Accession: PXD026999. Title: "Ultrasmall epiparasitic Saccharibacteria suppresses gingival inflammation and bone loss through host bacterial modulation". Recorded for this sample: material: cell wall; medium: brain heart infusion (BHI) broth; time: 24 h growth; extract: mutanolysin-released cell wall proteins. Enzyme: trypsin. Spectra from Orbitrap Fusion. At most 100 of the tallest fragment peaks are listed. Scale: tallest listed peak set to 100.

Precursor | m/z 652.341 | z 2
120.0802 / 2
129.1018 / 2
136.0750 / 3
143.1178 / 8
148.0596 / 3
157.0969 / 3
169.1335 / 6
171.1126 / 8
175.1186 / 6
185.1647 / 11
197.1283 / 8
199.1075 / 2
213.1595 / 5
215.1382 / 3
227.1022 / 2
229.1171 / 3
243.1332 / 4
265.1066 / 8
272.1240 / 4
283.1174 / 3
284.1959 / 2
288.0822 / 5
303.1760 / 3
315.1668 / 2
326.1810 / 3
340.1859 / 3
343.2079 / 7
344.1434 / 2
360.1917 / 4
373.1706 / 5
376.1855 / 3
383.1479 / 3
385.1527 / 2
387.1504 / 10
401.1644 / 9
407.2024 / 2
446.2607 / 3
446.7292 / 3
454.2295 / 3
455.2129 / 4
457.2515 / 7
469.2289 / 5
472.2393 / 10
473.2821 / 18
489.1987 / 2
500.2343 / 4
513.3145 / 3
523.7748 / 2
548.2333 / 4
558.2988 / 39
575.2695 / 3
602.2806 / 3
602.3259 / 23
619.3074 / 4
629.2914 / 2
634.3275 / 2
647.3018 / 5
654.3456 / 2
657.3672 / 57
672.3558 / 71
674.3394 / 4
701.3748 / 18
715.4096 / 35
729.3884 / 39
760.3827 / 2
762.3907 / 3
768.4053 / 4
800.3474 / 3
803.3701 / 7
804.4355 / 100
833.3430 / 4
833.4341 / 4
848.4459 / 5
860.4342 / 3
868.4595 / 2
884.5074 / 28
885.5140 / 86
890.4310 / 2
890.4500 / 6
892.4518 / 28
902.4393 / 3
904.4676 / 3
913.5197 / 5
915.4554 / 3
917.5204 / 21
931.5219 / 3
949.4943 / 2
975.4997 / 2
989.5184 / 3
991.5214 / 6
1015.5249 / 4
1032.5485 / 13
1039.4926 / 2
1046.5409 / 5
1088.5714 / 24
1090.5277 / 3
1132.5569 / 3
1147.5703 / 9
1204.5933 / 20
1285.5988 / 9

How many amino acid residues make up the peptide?
A total of 12 residues.

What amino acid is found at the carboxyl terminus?
R, arginine.

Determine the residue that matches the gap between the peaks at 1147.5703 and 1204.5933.
Subtraction gives 57.0230, which matches the residue mass of glycine (G) (57.0215).

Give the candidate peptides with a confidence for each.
{"VGDDLFVTNPAR": "90%"}

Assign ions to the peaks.
y7	804.44
y6	657.37
y5	558.30
y8	917.52
y11	1204.59
y9	1032.55
b4	387.15
a5	472.24
int. GDDL	401.16
y10	1147.57
y3	343.21
y4	457.25
y1	175.12
b6	647.30
int. GDD	288.08
y9-NH3	1015.52
b5	500.23
b3	272.12
a6	619.31
b2	157.10
y3-NH3	326.18
int. DLF	376.19
b6-H2O	629.29
int. VTN	315.17
a2	129.10
int. DDL	344.14
imm(F)	120.08

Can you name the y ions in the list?
y1, y3, y4, y5, y6, y7, y8, y9, y10 and y11.

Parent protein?
Enolase (eno, A0A2X0U5Q7), residues 329 to 340.

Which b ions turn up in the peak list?
b2, b3, b4, b5 and b6.

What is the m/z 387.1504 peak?
The peak at m/z 387.1504 comes from b4, that is, the first 4 residues (VGDD), charge 1+.